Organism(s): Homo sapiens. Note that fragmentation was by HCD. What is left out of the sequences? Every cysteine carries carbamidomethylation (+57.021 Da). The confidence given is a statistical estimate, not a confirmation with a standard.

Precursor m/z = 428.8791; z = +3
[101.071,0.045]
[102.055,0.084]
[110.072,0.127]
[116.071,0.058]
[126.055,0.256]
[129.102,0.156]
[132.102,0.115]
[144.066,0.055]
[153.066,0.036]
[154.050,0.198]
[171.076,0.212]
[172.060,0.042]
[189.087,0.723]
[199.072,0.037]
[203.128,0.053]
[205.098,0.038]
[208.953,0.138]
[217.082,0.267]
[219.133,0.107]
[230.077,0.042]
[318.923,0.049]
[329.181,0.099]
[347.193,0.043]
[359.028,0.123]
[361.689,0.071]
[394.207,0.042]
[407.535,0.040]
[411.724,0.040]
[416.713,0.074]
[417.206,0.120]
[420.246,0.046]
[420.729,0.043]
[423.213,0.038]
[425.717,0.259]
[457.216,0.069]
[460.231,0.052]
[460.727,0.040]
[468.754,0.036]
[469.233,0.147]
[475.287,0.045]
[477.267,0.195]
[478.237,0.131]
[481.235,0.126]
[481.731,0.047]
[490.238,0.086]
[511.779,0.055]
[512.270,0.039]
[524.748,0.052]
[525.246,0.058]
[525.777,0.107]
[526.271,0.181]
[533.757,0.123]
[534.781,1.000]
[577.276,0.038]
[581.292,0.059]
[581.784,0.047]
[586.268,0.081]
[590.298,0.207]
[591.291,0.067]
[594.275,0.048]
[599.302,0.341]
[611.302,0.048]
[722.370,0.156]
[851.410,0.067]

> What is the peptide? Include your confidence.
  SEDNARHKQSL | fairly confident

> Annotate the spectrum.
[(132.102, "y1"), (219.133, "y2"), (347.193, "y3"), (475.287, "y4"), (420.246, "y7(2+)"), (477.267, "y8(2+)"), (534.781, "y9(2+)"), (599.302, "y10(2+)"), (217.082, "b2"), (533.757, "b9(2+)"), (577.276, "b10(2+)"), (329.181, "y3-H2O"), (468.754, "y8-NH3(2+)"), (525.777, "y9-H2O(2+)"), (526.271, "y9-NH3(2+)"), (590.298, "y10-H2O(2+)"), (199.072, "b2-H2O"), (524.748, "b9-H2O(2+)"), (525.246, "b9-NH3(2+)"), (189.087, "a2"), (230.077, "int. DN"), (457.216, "int. DNAR"), (101.071, "Imm-Q"), (102.055, "Imm-E"), (110.072, "Imm-H")]

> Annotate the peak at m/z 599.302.
m/z 599.302 corresponds to y10(2+), i.e. the last 10 residues (EDNARHKQSL), charge 2+.

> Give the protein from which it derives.
Desmoplakin (DSP, P15924), residues 1303 to 1313.

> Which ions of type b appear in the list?
b2, b9 and b10.

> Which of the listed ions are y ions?
y1, y2, y3, y4, y7, y8, y9 and y10.